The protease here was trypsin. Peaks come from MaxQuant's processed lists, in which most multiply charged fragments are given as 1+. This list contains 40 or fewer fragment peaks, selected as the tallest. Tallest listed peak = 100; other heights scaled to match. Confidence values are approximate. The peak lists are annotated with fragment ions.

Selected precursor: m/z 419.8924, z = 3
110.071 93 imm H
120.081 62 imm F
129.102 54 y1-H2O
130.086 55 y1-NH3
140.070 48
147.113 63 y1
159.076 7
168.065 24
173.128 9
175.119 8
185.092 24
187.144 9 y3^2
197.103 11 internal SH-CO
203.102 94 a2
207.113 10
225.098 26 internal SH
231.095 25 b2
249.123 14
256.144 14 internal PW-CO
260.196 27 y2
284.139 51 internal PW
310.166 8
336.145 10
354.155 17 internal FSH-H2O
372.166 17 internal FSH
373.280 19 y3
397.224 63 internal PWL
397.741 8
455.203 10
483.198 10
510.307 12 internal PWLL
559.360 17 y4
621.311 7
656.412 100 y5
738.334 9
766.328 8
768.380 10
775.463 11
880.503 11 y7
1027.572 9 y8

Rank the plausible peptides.
TEFSHPWLLK
Confidence: 99%
Other candidates: none

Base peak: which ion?
m/z 656.412 = y5; the last 5 residues (PWLLK), charge 1+.

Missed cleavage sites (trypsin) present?
Count: 0.

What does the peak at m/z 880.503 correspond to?
The peak at m/z 880.503 is y7: the last 7 residues (SHPWLLK), charge 1+.

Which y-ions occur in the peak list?
y1, y2, y3, y4, y5, y7 and y8.